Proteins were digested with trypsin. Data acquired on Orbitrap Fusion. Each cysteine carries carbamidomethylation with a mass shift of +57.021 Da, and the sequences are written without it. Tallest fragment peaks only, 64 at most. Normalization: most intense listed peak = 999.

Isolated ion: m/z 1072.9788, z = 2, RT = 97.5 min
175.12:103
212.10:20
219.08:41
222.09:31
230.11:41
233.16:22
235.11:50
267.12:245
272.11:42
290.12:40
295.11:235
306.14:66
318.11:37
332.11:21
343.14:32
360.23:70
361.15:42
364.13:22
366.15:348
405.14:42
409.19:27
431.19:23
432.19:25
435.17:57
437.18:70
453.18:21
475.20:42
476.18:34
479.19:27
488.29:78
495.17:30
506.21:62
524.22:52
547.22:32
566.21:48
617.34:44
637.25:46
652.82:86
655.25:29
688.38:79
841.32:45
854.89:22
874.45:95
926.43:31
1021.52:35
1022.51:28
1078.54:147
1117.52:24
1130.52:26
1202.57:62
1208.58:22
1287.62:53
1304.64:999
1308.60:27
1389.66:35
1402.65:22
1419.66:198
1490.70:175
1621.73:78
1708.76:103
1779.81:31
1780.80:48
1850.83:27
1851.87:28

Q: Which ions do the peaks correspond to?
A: 175.12 y1; 212.10 internal AAS-H2O; 219.08 internal SM; 230.11 internal AAS; 235.11 internal YA; 267.12 a2; 272.11 internal ASM-H2O; 290.12 internal ASM; 295.11 b2; 306.14 internal YAA; 318.11 internal MAD; 360.23 y3; 361.15 internal AASM; 366.15 b3; 405.14 internal SMAD; 409.19 a4; 431.19 internal PEGF; 437.18 b4; 488.29 y4; 506.21 b5-H2O; 524.22 b5; 637.25 b6-H2O; 652.82 y11++; 655.25 b6; 688.38 y6; 841.32 b8; 854.89 y15++; 874.45 y7; 1021.52 y8; 1078.54 y9; 1304.64 y11; 1402.65 y12-NH3; 1419.66 y12; 1490.70 y13; 1621.73 y14; 1708.76 y15; 1779.81 y16; 1780.80 y16 iso1; 1850.83 y17

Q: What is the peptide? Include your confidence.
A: MYAASMADPEGFWAEQGKR (very strong)

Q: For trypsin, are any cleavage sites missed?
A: 1 altogether: after K18.

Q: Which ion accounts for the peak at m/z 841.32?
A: The peak at m/z 841.32 comes from b8, that is, the first 8 residues (MYAASMAD), charge 1+.

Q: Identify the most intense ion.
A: m/z 1304.64 is due to y11, that is, the last 11 residues (PEGFWAEQGKR), charge 1+.